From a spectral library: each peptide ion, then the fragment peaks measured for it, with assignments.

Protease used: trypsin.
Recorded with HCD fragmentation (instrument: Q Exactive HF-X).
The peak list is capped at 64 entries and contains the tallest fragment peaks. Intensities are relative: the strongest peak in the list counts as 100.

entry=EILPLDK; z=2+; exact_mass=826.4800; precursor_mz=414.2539
(102.057 2) "a1"
(104.055 4)
(110.073 3)
(120.083 17)
(129.068 3)
(129.104 16) "y1-H2O"
(130.088 10) "y1-NH3"
(133.088 12)
(136.078 2)
(147.115 25) "y1"
(172.118 3)
(175.122 3)
(177.115 3)
(183.116 3)
(183.152 6)
(185.167 5)
(197.131 15)
(199.183 100)
(201.090 2)
(201.126 4)
(204.138 2)
(211.147 4)
(213.163 3)
(215.108 4)
(215.142 31) "a2"
(217.139 10)
(225.127 5) "b2-H2O"
(226.122 5)
(227.179 26)
(235.111 8)
(236.645 8) "y4(2+)"
(243.137 30) "b2"
(244.133 7) "y2-H2O"
(258.654 8)
(262.143 62) "y2"
(272.176 5)
(293.188 3) "y5(2+)"
(322.192 4)
(324.196 4)
(326.176 9) "int PLD"
(328.191 3)
(342.208 3)
(343.202 2)
(344.188 2)
(356.223 14) "b3"
(361.213 35)
(375.229 7) "y3"
(416.219 3)
(419.246 2)
(455.292 2)
(457.232 3)
(472.283 49) "y4"
(474.299 23)
(516.301 9)
(564.294 2)
(581.393 2)
(582.390 5)
(585.334 25)
(586.380 2)
(598.319 3)
(599.335 5)
(603.344 75)
(695.475 3)
(716.429 43)
Conf.: 95%

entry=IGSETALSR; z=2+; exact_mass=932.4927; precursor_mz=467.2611
(102.057 13) "E immonium"
(110.073 20)
(120.082 6)
(129.104 68)
(130.088 22)
(136.077 5)
(143.120 14) "a2"
(147.115 29)
(157.136 6)
(158.095 6) "y1-NH3"
(171.115 37) "b2"
(173.131 9)
(175.122 18) "y1"
(183.115 5)
(183.152 8)
(189.090 6)
(199.075 5)
(200.143 7)
(201.126 63)
(217.085 10)
(217.428 6)
(218.154 21)
(229.122 20)
(239.117 7)
(245.081 10)
(258.149 8) "b3"
(262.155 8) "y2"
(300.955 6)
(338.189 16)
(373.201 12) "y7-H2O(2+)"
(375.238 12) "y3"
(390.707 9)
(401.713 9) "y8-H2O(2+)"
(416.214 9)
(422.709 20)
(441.234 9)
(446.279 21) "y4"
(449.225 9)
(458.258 10) "precursor-H2O(2+)"
(473.234 18)
(514.306 9)
(529.776 7)
(537.302 6)
(547.328 40) "y5"
(555.287 10)
(578.305 10)
(586.836 14)
(587.287 19)
(610.807 16)
(619.814 12)
(642.808 12)
(643.352 10)
(651.810 18)
(676.371 14) "y6"
(707.350 16)
(748.404 8)
(763.404 37) "y7"
(780.413 9)
(802.413 14) "y8-H2O"
(819.418 16)
(820.428 100) "y8"
(844.410 12)
(881.456 7)
(945.462 6)
Conf.: 99%

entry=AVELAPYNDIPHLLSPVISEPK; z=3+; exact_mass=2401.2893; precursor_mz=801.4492
(129.104 6) "y1-H2O"
(143.120 65) "a2"
(147.115 5) "y1"
(171.115 74) "b2"
(197.131 9) "int PV"
(213.163 8) "int VI"
(215.142 12) "int EL-CO"
(226.158 6) "y2-H2O"
(229.122 8) "int VE"
(233.132 6) "int PY-CO"
(242.153 6)
(243.137 14) "int EL"
(244.169 48) "y2"
(261.127 6) "int PY"
(284.201 9)
(291.173 7)
(296.165 9) "int ELA-H2O"
(300.160 72) "b3"
(300.917 7)
(311.178 7)
(314.176 13) "int ELA"
(315.233 6)
(326.175 5) "int DIP"
(326.247 9)
(342.206 7) "int VEL"
(367.199 7)
(371.198 16)
(375.170 8) "int PYN"
(383.272 5)
(385.206 15)
(413.245 32) "b4"
(439.262 9)
(456.288 15) "a5"
(460.246 9) "y4"
(484.284 18) "b5"
(490.200 45) "int PYND"
(575.290 14)
(603.284 25) "int PYNDI"
(640.355 15)
(658.895 14) "y12(2+)"
(674.325 5)
(715.432 6) "y13(2+)"
(769.454 12) "y7"
(776.441 6)
(829.975 10) "y15(2+)"
(855.494 6)
(856.492 17) "y8"
(911.505 7) "y16(2+)"
(950.483 6)
(951.512 8) "y17-NH3(2+)"
(960.032 100) "y17(2+)"
(969.576 15) "y9"
(995.550 37) "y18(2+)"
(1052.096 12) "y19(2+)"
(1063.571 7)
(1073.609 6)
(1082.659 9) "y10"
(1105.569 11)
(1116.617 9) "y20(2+)"
(1161.579 7)
(1162.591 13)
(1219.701 6)
(1316.775 76) "y12"
(1675.893 9)
Conf.: 99%

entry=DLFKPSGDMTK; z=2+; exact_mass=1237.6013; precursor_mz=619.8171
(104.055 4) "M immonium"
(110.073 3)
(115.089 3)
(120.083 42) "F immonium"
(129.104 91) "y1-H2O"
(130.088 9) "y1-NH3"
(136.078 19)
(143.120 5)
(147.115 19) "y1"
(171.115 4)
(173.131 33)
(175.122 6)
(185.131 2)
(201.126 60) "a2"
(229.122 36) "b2"
(230.154 3) "y2-H2O"
(231.153 3)
(248.164 11) "y2"
(272.163 2)
(276.175 34) "int FK"
(300.930 3)
(314.213 4)
(331.169 4)
(357.145 7) "int PSGD"
(363.171 2)
(376.192 7) "b3"
(379.206 10) "y3"
(432.225 10) "y8(2+)"
(462.740 5)
(488.187 5) "int PSGDM"
(505.760 5) "y9(2+)"
(519.283 7)
(549.288 3)
(551.261 4) "y5"
(562.301 4) "y10(2+)"
(571.223 4)
(583.794 2)
(589.237 5) "int PSGDMT"
(592.400 5)
(601.340 3) "b5"
(607.248 2)
(610.815 3) "precursor-H2O(2+)"
(611.310 4)
(616.286 3)
(638.290 6) "y6"
(717.333 10) "y7-H2O"
(721.346 6)
(724.393 3)
(735.344 100) "y7"
(761.380 6)
(762.379 9)
(852.439 3)
(853.437 5)
(860.426 6) "b8"
(863.441 17) "y8"
(868.417 5)
(923.476 4)
(924.474 10)
(931.480 2)
(932.490 6)
(969.461 4)
(1010.512 11) "y9"
(1037.557 6)
(1040.506 10)
Conf.: 99%

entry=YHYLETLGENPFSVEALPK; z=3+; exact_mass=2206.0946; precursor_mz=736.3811
(102.057 17) "E immonium"
(111.046 10)
(120.083 29) "F immonium"
(129.104 30) "y1-H2O"
(131.072 11)
(133.088 100)
(136.078 23) "Y immonium"
(147.115 18) "y1"
(155.072 23)
(177.115 49)
(185.131 10)
(187.074 15)
(197.131 9)
(199.099 9)
(199.183 28)
(217.137 19)
(227.179 30)
(243.092 10)
(243.123 11)
(244.169 51) "y2"
(245.132 13)
(261.132 9)
(276.069 12)
(287.153 13)
(301.134 20) "b2"
(305.163 9)
(331.179 10)
(347.106 19)
(371.243 9)
(392.173 9)
(464.199 15) "b3"
(493.254 11)
(494.287 32) "y9(2+)"
(557.340 9) "y5"
(558.329 14)
(558.828 22)
(599.318 25)
(608.274 10)
(656.411 9) "y6"
(706.330 10) "b5"
(719.418 23)
(721.364 17)
(743.442 31) "y7"
(744.434 12)
(765.911 11)
(789.411 11)
(807.378 14) "b6"
(852.403 19)
(856.934 10)
(864.425 12)
(890.516 15) "y8"
(902.456 11) "b7-H2O"
(920.461 11) "b7"
(977.491 11) "b8"
(987.565 29) "y9"
(1016.568 21)
(1087.602 9)
(1100.570 9)
(1101.591 9)
(1106.528 13) "b9"
(1115.641 18)
(1116.651 22)
(1197.624 9)
(1220.580 9) "b10"
Conf.: 99%